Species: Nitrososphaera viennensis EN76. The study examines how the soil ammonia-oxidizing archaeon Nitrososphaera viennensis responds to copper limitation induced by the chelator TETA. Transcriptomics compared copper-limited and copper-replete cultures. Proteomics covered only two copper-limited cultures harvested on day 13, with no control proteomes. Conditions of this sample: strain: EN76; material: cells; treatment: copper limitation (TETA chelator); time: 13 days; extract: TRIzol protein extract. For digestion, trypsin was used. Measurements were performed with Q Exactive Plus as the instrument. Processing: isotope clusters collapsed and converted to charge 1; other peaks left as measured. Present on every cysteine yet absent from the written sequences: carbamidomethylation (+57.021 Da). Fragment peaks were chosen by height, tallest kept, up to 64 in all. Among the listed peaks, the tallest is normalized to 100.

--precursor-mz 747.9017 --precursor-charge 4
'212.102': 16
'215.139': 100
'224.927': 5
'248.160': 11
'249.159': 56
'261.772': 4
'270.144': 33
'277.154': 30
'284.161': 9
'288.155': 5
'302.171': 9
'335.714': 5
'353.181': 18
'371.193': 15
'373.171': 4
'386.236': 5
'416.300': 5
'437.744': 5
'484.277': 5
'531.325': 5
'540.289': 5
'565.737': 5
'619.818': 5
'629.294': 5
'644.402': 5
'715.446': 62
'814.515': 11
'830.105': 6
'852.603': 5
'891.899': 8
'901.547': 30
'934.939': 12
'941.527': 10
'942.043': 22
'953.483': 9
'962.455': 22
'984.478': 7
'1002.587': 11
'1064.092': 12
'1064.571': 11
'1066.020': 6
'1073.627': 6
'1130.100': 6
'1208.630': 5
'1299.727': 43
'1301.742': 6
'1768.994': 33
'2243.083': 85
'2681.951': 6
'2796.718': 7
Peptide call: TLSSIASAMNMIGVKANPEATSVALDRLK
Certainty: secure
Other contenders: nothing close
Molecular formula: C127H222N36O42S2
Precursor mass error: -0.2 ppm
Intensity explained: 51%
Protein: Uncharacterized aminotransferase OR putativesoluble hydrogenase, small subunit (NVIE_011960, A0A060HFQ8)
Residues: 350-378
Protein's organism: Nitrososphaera viennensis
Measured neutral mass: 2987.578 Da
Interpreted peaks: 215.139: b2; 715.446: y6; 1299.727: y12; 1768.994: y17; 270.144: int(LSS-H2O); 901.547: y8; 212.102: int(NP); 371.193: b4-H2O; 1064.092: y20²⁺; 814.515: y7; 1002.587: y9; 284.161: b3-H2O; 302.171: b3; 1073.627: y10; 531.325: y4; 1208.630: y23²⁺; 416.300: y3; 288.155: int(LSS); 484.277: b5-H2O